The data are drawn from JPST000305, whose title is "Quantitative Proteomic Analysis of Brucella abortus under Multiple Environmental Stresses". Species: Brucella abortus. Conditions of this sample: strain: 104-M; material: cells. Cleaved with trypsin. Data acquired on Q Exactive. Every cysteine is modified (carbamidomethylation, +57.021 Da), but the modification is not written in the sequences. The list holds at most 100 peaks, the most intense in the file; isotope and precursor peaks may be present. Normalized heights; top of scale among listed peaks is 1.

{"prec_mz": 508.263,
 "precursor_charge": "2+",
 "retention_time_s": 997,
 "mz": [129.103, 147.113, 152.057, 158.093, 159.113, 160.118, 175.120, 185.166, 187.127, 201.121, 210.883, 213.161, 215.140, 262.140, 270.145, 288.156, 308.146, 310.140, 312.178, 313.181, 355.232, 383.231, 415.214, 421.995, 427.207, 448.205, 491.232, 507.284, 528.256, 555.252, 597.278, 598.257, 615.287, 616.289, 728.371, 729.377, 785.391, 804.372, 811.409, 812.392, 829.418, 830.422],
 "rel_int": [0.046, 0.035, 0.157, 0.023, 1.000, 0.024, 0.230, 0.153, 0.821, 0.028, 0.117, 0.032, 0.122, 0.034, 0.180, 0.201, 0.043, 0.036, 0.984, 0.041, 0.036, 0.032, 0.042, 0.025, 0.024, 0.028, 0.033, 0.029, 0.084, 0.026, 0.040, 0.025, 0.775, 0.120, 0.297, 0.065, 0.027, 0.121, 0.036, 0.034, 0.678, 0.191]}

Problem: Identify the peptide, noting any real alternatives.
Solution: SVTLSTDHR
Estimated confidence: very high, 99%

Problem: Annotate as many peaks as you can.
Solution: 158.093 y1-NH3, 159.113 a2, 160.118 a2 isotope, 175.120 y1, 215.140 int. TL, 270.145 b3-H2O, 288.156 b3, 308.146 y5++, 312.178 y2, 313.181 y2 isotope, 383.231 b4-H2O, 415.214 y7++, 427.207 y3, 528.256 y4, 597.278 y5-H2O, 598.257 y5-NH3, 615.287 y5, 616.289 y5 isotope, 728.371 y6, 729.377 y6 isotope, 811.409 y7-H2O, 812.392 y7-NH3, 829.418 y7, 830.422 y7 isotope

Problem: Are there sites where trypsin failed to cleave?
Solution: There are none.

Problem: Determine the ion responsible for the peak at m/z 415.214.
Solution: At m/z 415.214 the ion is y7++, which denotes the last 7 residues (TLSTDHR), charge 2+.